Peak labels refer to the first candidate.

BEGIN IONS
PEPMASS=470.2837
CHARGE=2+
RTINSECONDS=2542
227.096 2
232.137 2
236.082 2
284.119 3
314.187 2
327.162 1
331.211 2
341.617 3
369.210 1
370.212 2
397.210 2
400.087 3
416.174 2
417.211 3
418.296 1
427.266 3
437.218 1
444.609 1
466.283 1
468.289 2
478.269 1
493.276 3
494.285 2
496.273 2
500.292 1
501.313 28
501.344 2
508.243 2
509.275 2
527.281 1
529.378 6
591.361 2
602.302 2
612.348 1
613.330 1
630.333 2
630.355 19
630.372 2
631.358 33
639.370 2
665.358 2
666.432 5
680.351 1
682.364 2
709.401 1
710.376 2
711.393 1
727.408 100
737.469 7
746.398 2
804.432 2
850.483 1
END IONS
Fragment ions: 232.137: y2, 331.211: y3, 501.313: y5, 630.355: y6, 727.408: y7, 496.273: b5, 314.187: y3-17, 427.266: y4-17, 612.348: y6-18, 613.330: y6-17, 709.401: y7-18, 710.376: y7-17, 478.269: b5-18, 397.210: internal PEGI
Proposed peptides:
  LVPEGIVGR (99%)
Mods: none
Formula: C42H74N12O12
Precursor error: -2.2 ppm
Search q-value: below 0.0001
Protein match: Inosine-5'-monophosphate dehydrogenase (guaB, A0A1M7C5P0)
Position in protein: 416-424
Organism: Flavobacterium johnsoniae
Neutral mass: 938.553 Da
Order not shown by the fragments: L1-V2, G8-R9

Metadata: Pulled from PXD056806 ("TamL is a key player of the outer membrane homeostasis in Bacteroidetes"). Sample organism: Flavobacterium johnsoniae. The sample: medium: CYE medium. Peptides were produced with trypsin as the protease. Instrument of acquisition: timsTOF Pro.